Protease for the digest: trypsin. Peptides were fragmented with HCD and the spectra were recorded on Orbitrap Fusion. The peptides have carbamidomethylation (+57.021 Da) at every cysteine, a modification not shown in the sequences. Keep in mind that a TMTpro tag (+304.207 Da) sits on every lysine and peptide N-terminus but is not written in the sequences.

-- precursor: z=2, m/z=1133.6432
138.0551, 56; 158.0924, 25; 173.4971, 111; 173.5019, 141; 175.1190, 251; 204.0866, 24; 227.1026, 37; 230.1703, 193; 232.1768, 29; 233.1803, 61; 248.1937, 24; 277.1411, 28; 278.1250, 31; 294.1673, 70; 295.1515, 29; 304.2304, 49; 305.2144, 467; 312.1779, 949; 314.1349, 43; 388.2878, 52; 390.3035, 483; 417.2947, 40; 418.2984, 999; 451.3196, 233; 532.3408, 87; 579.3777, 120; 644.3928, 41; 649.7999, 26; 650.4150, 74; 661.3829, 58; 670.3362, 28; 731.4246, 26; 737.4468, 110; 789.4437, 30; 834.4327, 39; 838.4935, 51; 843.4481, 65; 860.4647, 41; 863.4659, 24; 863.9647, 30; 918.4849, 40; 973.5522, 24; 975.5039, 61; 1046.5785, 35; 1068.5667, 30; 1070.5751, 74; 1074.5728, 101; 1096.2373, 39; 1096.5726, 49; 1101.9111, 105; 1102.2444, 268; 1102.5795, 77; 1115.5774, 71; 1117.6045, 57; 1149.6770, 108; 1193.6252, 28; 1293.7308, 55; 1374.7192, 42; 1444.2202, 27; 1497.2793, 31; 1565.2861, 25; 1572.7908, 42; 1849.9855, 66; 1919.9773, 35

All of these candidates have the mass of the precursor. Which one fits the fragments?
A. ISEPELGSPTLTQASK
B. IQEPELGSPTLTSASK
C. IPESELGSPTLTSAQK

Candidate C, IPESELGSPTLTSAQK.

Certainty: 0.99
Fragment ions:
y1	451.3196
y2	579.3777
y3	650.4150
y4	737.4468
y5	838.4935
y8	1149.6770
y10	1293.7308
b1	418.2984
b3	644.3928
b4	731.4246
b5	860.4647
b6	973.5522
b8	1117.6045
a1	390.3035
int PES	314.1349
cleaved tag	305.2144